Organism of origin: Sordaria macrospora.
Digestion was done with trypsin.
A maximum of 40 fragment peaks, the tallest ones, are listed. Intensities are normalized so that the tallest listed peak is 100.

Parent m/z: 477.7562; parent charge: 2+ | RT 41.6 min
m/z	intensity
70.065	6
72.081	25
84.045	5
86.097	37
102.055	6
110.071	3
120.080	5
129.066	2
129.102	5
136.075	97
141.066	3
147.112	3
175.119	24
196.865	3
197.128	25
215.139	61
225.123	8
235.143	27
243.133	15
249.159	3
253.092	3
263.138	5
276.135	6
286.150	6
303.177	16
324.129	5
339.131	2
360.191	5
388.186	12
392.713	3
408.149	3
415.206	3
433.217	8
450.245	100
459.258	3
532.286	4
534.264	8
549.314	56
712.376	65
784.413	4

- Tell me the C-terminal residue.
  R = arginine.

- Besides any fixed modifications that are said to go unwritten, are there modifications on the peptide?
  No, none.

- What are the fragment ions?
  - 175.119: y1
- 303.177: y2
- 450.245: y3
- 549.314: y4
- 712.376: y5
- 243.133: b2
- 286.150: y2-NH3
- 433.217: y3-NH3
- 532.286: y4-NH3
- 225.123: b2-H2O
- 388.186: b3-H2O
- 102.055: a1
- 215.139: a2
- 235.143: internal YV-CO
- 263.138: internal YV
- 276.135: internal FQ
- 72.081: Imm-V
- 84.045: Imm-E-H2O
- 86.097: Imm-L/I
- 120.080: Imm-F
- 136.075: Imm-Y

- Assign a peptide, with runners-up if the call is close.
  ELYVFQR
Reliability: 0.99

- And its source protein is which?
  FAD/NAD(P)-binding domain-containing protein (SMACR_03918, A0A8S9A0K5), residues 310 to 316.

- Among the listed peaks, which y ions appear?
  y1, y2, y3, y4 and y5.